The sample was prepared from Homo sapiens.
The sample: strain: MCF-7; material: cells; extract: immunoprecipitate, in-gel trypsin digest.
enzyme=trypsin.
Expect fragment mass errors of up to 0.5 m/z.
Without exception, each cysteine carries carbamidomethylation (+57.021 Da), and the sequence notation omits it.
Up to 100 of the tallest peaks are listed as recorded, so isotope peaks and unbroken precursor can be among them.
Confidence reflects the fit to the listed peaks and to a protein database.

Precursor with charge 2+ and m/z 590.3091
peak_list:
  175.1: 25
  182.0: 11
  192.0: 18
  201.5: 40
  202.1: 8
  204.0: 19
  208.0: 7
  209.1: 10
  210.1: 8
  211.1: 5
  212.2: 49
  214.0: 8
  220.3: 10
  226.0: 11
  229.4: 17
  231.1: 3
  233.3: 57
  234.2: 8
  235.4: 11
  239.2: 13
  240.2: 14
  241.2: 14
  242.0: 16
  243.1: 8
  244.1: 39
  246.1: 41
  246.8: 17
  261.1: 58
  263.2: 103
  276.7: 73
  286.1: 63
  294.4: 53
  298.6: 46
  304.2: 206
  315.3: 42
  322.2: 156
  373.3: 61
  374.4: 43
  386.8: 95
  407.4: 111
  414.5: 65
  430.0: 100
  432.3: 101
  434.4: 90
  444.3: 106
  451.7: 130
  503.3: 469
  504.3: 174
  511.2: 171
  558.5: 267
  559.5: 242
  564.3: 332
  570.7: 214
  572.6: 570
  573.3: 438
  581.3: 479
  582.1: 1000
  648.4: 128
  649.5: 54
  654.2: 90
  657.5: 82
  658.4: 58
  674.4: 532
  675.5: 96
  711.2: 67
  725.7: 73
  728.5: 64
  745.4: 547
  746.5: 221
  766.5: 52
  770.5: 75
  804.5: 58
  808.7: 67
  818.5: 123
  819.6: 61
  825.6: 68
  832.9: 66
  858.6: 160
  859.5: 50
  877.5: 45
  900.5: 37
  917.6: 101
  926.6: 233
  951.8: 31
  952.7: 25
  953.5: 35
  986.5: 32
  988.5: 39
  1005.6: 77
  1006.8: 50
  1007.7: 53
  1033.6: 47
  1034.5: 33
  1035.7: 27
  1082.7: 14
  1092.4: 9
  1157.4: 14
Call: SSFLANKQER (98%)
Modifications: none
Chemical formula: C50H82N16O17
Monoisotopic mass: 1178.6044 Da
Mass error: -0.6 ppm
Intensity explained: 34%
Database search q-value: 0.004
Species: Homo sapiens
Neutral mass: 1178.604 Da
Peak assignments: y2-H2O (286.1), y2 (304.2), b3 (322.2), y6²⁺ (373.3), a4 (407.4), y7²⁺ or b8-H2O²⁺ (430.0), y3 (432.3), y8²⁺ or b9²⁺ (503.3), p-H2O²⁺ (581.3), y5-NH3 (657.5), y5 (674.4), y5 13C (675.5), y6-NH3 (728.5), y6 (745.4), y6 13C (746.5), y7 (858.6)